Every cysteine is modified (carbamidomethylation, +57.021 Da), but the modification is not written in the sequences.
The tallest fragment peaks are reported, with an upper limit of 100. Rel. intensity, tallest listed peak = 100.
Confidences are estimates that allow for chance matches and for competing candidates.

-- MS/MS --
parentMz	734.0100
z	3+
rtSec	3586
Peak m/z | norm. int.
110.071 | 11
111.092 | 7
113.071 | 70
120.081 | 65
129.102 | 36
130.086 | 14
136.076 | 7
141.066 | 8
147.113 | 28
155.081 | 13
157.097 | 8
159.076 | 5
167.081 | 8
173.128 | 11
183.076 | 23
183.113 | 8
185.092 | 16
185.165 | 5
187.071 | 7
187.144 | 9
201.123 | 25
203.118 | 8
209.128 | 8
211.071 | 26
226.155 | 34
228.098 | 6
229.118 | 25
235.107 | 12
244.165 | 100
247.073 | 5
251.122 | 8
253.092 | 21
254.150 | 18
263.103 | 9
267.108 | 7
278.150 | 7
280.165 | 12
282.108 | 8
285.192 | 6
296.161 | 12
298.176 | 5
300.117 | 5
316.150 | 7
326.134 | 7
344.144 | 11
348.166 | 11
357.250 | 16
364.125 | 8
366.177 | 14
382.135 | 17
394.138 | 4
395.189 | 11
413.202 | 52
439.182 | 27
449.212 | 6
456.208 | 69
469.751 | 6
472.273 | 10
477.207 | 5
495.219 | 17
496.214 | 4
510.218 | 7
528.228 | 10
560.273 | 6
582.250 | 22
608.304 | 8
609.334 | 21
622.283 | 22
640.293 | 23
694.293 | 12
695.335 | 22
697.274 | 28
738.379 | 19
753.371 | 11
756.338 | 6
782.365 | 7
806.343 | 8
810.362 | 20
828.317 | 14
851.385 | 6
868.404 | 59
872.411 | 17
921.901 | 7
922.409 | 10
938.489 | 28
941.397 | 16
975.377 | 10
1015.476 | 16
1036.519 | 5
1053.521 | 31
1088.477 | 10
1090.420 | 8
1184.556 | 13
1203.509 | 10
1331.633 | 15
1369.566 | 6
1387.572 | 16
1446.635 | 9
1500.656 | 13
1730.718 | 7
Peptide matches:
* [+42.0106]-ADLDPSLDFMDSLEHDIPK - 0.99
Elemental formula: C96H146N22O35S | Calculated mass: 2199.0042 Da | Precursor error: +1.8 ppm | Protein: Radial spoke head protein 9 homolog (RSPH9, Q9H1X1) | Position in protein: 205-223 | Species: Homo sapiens | Stretches of unproven order: A1-D4, P5-L7, S12-L13
Assignments: H immonium = 110.071, F immonium = 120.081, y1-H2O = 129.102, y1-NH3 = 130.086, y1 = 147.113, b2-H2O = 211.071, y2-H2O = 226.155, y2 = 244.165, internal-PSL-H2O = 280.165, internal-DPS-H2O = 282.108, y5-H2O++ = 296.161, internal-PSL = 298.176, internal-DPS = 300.117, internal-SLD = 316.150, internal-DLD = 344.144, y3 = 357.250, internal-EHD-H2O = 364.125, internal-HDI = 366.177, internal-EHD = 382.135, internal-LDPS = 413.202, b4-H2O = 439.182, y8++ = 469.751, y4 = 472.273, internal-LEHD = 495.219, internal-PSLDF = 560.273, y5 = 609.334, y6 = 738.379, b8-H2O = 851.385, y15++ = 872.411, y8 = 938.489, y9 = 1053.521, y10 = 1184.556, y11 = 1331.633, y12 = 1446.635

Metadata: Sampled organism(s): Homo sapiens. The sample was digested using trypsin. The experiment used HCD for fragmentation.